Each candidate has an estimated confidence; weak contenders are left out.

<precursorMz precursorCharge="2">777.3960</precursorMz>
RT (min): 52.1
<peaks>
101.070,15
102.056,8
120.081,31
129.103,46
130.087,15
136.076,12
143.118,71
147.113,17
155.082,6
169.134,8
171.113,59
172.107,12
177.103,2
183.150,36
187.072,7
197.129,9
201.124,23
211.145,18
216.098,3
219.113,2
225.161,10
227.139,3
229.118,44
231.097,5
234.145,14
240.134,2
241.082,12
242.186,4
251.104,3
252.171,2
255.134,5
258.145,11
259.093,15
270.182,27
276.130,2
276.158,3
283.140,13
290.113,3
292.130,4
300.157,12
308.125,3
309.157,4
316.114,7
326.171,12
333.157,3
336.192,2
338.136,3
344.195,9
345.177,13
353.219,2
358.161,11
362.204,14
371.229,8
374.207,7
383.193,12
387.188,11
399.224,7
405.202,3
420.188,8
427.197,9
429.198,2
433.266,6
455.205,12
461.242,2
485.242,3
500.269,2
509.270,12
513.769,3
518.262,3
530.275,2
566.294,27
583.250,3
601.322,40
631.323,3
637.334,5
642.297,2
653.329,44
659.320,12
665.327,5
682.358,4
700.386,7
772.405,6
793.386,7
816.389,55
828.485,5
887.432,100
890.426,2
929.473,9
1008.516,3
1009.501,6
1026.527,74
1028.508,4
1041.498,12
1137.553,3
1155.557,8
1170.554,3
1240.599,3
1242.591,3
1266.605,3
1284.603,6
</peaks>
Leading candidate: GIVEEPIYSGFQSK, probability 99%
Formula: C71H108N16O23
Monoisotopic mass: 1552.7773 Da
Precursor error: +0.1 ppm
Share of listed intensity explained: 66%
Backbone bonds with an ion: 12 of 13
Neutral mass: 1552.777 Da
Order taken from the database: G1-I2
Identified fragments: 1026.527 [y9] | 143.118 [a2] | 171.113 [b2] | 816.389 [y7] | 129.103 [y1-H2O] | 229.118 [int VE] | 653.329 [y6] | 183.150 [int PI-CO] | 120.081 [immonium F] | 270.182 [b3] | 566.294 [y5] | 201.124 [int VE-CO] | 211.145 [int PI] | 147.113 [y1] | 259.093 [int EE] | 101.070 [immonium Q] | 130.087 [y1-NH3] | 234.145 [y2] | 362.204 [y3] | 345.177 [y3-NH3] | 241.082 [int EE-H2O] | 136.076 [immonium Y] | 509.270 [y4] | 358.161 [int VEE] | 929.473 [y8] | 344.195 [y3-H2O] | 371.229 [a4] | 420.188 [int SGFQ] | 102.056 [immonium E] | 374.207 [int PIY] | 399.224 [b4] | 1284.603 [y11] | 1009.501 [y9-NH3] | 665.327 [int PIYSGF] | 231.097 [int EE-CO] | 242.186 [a3] | 292.130 [int SGF] | 308.125 [int YSG] | 518.262 [int PIYSG] | 290.113 [int YSG-H2O] | 251.104 [int YS] | 1137.553 [y10-H2O] | 333.157 [int GFQ] | 1008.516 [y9-H2O] | 216.098 [int QS] | 513.769 [y9++] | 1266.605 [y11-H2O] | 252.171 [b3-H2O] | 461.242 [int PIYS]
Likely co-fragmented peptide: MIREEIDPGQAFIKVPVEEK, 3+, precursor 776.75. Ions: 276.158 [y2] | 405.202 [y3] | 530.275 [b4] | 601.322 [y5] | 659.320 [b5] | 700.386 [y6] | 772.405 [b6] | 828.485 [y7] | 887.432 [b7] | 1041.498 [b9] | 1240.599 [b11]

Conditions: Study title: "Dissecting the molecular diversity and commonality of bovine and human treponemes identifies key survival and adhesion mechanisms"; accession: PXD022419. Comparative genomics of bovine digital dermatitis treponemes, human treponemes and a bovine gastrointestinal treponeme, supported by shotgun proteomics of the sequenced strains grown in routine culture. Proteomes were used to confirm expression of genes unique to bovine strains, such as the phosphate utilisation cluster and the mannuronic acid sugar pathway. The sample: material: cell pellet. Protease: trypsin. Spectra were acquired on Q Exactive.